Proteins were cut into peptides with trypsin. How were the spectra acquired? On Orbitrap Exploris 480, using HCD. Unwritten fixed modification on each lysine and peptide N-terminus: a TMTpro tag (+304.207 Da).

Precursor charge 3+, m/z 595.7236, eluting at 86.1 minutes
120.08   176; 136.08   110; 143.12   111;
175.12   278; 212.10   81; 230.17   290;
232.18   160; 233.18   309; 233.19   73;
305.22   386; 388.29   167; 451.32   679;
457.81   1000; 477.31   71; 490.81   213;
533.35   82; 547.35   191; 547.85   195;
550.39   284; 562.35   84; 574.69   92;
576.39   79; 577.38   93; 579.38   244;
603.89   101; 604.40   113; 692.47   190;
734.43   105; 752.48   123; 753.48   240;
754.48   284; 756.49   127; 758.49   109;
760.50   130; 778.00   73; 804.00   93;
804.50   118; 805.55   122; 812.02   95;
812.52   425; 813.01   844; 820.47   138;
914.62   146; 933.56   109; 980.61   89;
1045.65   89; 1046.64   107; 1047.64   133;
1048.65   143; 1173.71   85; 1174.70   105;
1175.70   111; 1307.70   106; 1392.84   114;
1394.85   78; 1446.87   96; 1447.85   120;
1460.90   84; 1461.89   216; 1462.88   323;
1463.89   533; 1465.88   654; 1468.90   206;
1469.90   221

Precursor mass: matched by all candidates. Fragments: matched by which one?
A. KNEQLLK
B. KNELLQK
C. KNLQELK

Choose B, KNELLQK. Matched b and y ion counts: 5 for A, 9 for B and 2 for C.

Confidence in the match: 99%
Marked peaks: 451.32 (y1+) | 579.38 (y2+) | 692.47 (y3+) | 805.55 (y4+) | 1048.65 (y6+) | 980.61 (b3+) | 490.81 (b3++) | 547.35 (b4++) | 603.89 (b5++) | 562.35 (y2-NH3+) | 305.22 (cleaved tag) | 547.85 (b4++ isotope) | 604.40 (b5++ isotope)